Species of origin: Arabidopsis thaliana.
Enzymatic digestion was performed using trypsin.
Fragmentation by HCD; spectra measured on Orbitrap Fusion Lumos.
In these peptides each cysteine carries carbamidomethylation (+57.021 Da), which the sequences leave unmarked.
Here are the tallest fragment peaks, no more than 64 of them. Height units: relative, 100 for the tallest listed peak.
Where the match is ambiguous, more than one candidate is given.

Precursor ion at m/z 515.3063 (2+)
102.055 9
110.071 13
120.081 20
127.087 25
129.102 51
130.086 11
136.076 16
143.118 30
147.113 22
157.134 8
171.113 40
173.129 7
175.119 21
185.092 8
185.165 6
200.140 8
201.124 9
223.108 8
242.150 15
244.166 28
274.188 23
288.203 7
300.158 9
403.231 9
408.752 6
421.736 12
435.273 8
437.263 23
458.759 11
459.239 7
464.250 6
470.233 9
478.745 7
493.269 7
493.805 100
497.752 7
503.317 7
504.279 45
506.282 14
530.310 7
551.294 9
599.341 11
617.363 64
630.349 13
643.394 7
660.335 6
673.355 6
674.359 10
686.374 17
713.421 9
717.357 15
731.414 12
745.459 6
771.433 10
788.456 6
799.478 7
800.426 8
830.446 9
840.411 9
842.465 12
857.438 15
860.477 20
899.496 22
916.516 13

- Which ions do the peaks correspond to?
  175.119 = y1; 274.188 = y2; 403.231 = y3; 504.279 = y4; 617.363 = y5; 788.456 = y6; 916.516 = y8; 171.113 = b2; 242.150 = b3; 771.433 = y6-NH3; 899.496 = y8-NH3; 143.118 = a2; 102.055 = imm E

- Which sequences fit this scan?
  LGAK(+43.01)LTEVR (90%)

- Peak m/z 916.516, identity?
  m/z 916.516 = y8; the last 8 residues (GAKLTEVR), charge 1+.

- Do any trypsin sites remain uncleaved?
  No.

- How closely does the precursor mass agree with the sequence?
  Theory gives m/z 515.3062; the error is then +0.2 ppm.